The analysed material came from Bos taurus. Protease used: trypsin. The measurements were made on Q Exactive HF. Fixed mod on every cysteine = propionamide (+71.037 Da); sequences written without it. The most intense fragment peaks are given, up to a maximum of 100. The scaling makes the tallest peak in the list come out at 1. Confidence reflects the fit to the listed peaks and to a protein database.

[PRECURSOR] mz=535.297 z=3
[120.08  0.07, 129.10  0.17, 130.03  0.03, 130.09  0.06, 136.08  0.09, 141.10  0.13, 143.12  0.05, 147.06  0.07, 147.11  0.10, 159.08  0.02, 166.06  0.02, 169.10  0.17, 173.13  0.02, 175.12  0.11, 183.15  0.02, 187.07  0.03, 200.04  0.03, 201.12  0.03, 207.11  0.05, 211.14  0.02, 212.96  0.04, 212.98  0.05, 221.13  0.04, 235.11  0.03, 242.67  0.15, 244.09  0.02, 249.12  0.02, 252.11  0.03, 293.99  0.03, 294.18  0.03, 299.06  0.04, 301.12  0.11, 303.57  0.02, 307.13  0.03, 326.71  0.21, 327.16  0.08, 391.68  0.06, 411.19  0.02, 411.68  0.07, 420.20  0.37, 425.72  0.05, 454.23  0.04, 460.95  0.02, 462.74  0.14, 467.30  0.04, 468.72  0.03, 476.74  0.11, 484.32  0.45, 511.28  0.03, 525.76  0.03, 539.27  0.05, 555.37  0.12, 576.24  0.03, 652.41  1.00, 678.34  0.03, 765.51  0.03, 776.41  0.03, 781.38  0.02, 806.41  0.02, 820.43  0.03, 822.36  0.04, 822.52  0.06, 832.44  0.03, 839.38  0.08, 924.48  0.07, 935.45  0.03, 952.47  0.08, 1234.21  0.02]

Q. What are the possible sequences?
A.
1. CKVHNEGLPAPIVR (confidence 99%)

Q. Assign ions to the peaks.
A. 141.10 is internal PA-CO | 147.06 is a1 | 159.08 is internal EG-CO | 169.10 is internal PA | 175.12 is y1 | 183.15 is internal LP-CO | 187.07 is internal EG | 211.14 is internal LP | 242.67 is y4^2 | 244.09 is internal NE | 252.11 is internal HN | 301.12 is internal NEG | 326.71 is y6^2 | 327.16 is b5^2 | 391.68 is b6^2 | 411.19 is b7-H2O^2 | 411.68 is b7-NH3^2 | 420.20 is b7^2 | 467.30 is y4-NH3 | 476.74 is b8^2 | 484.32 is y4 | 539.27 is b4 | 555.37 is y5 | 652.41 is y6 | 822.36 is b7-NH3 | 822.52 is y8 | 839.38 is b7 | 924.48 is a8 | 952.47 is b8